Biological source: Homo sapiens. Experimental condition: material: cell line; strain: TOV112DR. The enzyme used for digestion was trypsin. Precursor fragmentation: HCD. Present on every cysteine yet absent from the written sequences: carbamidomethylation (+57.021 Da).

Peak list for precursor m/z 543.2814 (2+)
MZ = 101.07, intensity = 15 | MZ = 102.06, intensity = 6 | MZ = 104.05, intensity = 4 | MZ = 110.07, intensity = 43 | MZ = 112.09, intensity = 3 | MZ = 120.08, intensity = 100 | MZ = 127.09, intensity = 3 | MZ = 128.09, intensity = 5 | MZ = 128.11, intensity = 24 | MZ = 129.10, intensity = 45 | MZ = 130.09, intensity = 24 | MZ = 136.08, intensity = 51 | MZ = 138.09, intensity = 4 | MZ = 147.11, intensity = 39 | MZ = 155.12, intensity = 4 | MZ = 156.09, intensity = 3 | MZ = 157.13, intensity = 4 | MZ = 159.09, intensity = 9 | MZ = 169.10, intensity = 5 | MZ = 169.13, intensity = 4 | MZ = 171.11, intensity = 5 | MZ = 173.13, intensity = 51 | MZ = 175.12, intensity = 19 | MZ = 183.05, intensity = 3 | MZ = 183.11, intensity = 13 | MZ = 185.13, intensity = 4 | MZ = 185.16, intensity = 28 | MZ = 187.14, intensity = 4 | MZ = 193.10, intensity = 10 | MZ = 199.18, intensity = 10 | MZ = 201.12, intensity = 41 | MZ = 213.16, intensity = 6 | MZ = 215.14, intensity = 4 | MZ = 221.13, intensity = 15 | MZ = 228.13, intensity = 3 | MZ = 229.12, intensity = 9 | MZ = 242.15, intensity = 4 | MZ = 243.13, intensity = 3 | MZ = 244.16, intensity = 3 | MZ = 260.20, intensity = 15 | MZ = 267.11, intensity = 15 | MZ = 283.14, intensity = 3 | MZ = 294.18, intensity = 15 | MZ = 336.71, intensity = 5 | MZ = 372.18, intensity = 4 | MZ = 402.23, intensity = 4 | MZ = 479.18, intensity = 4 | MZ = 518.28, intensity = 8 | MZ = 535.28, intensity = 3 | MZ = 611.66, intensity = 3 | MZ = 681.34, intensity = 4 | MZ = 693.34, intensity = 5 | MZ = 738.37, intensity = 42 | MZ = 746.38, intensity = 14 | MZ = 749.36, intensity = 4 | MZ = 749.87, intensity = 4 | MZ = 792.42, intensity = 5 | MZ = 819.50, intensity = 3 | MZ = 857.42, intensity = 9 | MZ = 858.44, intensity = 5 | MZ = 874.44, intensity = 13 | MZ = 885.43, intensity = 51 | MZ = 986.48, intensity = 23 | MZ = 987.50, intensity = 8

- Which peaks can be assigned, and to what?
  m/z 147.11: y1 +K
m/z 260.20: y2 +L
m/z 518.28: y4 +EE
m/z 681.34: y5 +Y
m/z 738.37: y6 +G
m/z 885.43: y7 +F
m/z 986.48: y8 +T
m/z 201.12: b2 +VT
m/z 129.10: y1-H2O
m/z 130.09: y1-NH3
m/z 183.11: b2-H2O
m/z 173.13: a2
m/z 215.14: int(EL-CO)
m/z 243.13: int(EL)
m/z 372.18: int(EEL)
m/z 102.06: imm(E)
m/z 120.08: imm(F)
m/z 136.08: imm(Y)

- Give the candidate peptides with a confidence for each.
  1. VTFGYEELK	very strong

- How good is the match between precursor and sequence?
  The expected m/z is 543.2793, making the error +3.8 ppm.

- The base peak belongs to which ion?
  mz=120.08; ion=imm(F); description=the immonium ion of phenylalanine